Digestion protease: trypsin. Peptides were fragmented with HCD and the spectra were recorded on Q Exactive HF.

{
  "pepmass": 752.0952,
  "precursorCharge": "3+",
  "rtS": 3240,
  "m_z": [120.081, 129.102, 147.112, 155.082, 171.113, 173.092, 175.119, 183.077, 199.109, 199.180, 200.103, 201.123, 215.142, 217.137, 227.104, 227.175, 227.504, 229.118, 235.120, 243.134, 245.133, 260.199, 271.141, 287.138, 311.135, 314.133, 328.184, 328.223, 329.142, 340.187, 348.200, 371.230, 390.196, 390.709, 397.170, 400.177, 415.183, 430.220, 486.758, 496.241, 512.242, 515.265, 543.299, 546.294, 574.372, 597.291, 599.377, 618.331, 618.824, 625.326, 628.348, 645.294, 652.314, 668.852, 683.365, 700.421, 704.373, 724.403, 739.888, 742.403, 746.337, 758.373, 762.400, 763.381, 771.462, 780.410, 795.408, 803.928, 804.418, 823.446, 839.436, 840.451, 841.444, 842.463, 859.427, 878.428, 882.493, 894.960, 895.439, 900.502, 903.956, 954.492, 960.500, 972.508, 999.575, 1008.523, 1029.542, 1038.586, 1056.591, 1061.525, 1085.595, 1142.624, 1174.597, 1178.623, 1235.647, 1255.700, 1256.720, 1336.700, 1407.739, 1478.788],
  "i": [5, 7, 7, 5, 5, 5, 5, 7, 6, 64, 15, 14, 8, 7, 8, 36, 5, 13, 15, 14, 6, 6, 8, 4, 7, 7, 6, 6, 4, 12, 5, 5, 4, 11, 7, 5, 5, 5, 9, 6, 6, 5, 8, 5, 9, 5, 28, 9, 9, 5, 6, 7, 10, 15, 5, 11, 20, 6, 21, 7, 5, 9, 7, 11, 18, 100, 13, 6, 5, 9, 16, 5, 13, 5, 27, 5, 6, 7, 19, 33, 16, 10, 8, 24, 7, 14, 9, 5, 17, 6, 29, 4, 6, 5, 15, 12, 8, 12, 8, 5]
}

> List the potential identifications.
ILPHLPGLEDLGVEATPLELK (prob. 99%)

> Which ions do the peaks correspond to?
147.112: y1; 260.199: y2; 599.377: y5; 700.421: y6; 771.462: y7; 900.502: y8; 999.575: y9; 1056.591: y10; 227.175: b2; 574.372: b5; 1085.595: b10; 543.299: b10²⁺; 1255.700: b12; 628.348: b12²⁺; 742.403: b14²⁺; 129.102: y1-H2O; 371.230: y3-H2O; 882.493: y8-H2O; 1038.586: y10-H2O; 199.180: a2; 340.187: int(PLE); 348.200: int(LPH); 415.183: int(GLED)
Probably mixed in: LITPESTVMLLEAQAATGGIIDPHRNEK/4 at m/z 751.90, with 328.223: b3; 390.196: y3; 546.294: y4; 780.410: y6; 895.439: y7; 972.508: b9; 1008.523: y8; 1178.623: y10; 1235.647: y11; 1336.700: y12; 1407.739: y13